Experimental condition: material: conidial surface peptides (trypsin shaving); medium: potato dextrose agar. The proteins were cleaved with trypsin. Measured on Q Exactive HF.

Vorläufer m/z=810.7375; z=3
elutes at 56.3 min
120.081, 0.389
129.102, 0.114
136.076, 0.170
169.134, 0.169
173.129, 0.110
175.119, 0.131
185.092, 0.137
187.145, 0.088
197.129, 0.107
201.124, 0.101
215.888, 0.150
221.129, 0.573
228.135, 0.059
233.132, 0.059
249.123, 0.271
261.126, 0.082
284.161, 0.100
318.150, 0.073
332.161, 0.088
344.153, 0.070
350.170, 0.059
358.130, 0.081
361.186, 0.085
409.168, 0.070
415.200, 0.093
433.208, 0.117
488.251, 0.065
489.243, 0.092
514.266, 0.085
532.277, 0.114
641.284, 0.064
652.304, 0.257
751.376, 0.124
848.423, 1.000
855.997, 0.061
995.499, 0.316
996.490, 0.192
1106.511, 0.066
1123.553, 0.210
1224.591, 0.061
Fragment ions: y1 (175.119), y3 (361.186), y4 (489.243), y5 (652.304), y6 (751.376), y7 (848.423), y8 (995.499), y9 (1123.553), b2 (249.123), b3 (350.170), y3-NH3 (344.153), y9-NH3 (1106.511), b3-H2O (332.161), b4-H2O (433.208), b5-H2O (532.277), a2 (221.129), internal-PV-CO (169.134), internal-TV-CO (173.129), internal-PV (197.129), internal-TV (201.124), internal-VQ (228.135), internal-PVYQ (488.251), immonium F (120.081), immonium Y (136.076)
Sequences that fit: {"TFTTVVDNQTTVQFPVYQGER": "99%"}
Elemental formula: C108H164N28O36 | Calculated mass: 2429.1863 Da | Error: +1.8 ppm | Explained intensity: 76% | Bond coverage: 10 of 20 | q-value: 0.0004 | Order not shown by the fragments: T1-F2, T4-V12, G19-E20